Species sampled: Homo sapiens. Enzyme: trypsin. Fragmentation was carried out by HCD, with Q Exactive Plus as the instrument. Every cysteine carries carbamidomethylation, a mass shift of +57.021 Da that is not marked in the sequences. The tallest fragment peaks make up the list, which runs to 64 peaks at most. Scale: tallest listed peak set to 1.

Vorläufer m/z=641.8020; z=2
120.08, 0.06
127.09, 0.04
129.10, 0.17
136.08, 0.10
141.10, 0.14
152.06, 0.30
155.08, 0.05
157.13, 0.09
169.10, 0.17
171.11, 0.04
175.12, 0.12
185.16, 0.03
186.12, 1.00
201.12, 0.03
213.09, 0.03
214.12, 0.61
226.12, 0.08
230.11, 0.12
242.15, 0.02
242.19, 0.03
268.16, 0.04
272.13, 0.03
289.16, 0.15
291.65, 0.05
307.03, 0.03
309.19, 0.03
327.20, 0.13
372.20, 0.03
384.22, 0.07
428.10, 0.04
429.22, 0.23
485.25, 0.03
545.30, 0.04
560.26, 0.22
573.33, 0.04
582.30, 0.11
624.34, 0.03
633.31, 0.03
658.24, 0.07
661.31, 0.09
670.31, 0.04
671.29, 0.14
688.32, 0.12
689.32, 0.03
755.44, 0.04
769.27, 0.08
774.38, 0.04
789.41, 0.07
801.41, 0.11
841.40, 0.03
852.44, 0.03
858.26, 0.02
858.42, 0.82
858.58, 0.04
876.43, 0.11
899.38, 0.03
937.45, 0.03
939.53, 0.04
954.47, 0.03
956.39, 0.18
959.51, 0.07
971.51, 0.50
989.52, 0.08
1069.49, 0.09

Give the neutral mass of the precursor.
In daltons, 1281.589, from (m/z − 1.00728) × 2.

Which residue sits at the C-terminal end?
Arginine, R.

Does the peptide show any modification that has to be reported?
Yes: phosphorylation on T9.

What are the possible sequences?
NVIGLQMGT[+79.9663]NR, confident

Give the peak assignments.
int(IG) 171.11; y1 175.12; a2 186.12; b2 214.12; int(LQ) 242.15; y2-NH3 272.13; y2 289.16; b3-H2O 309.19; b3 327.20; y3-H3PO4 372.20; b4 384.22; y4-H3PO4 429.22; y5-H3PO4 560.26; y5 658.24; y6-H3PO4 688.32; y6-NH3 769.27; y7-H3PO4 801.41; y8-H3PO4 858.42; y7 899.38; y8 956.39; y9-H3PO4 971.51; y9 1069.49

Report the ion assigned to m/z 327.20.
The ion b3 gives the peak at m/z 327.20; it corresponds to the first 3 residues (NVI), charge 1+.

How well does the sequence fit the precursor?
The error is -0.5 ppm relative to the theoretical m/z of 641.8023.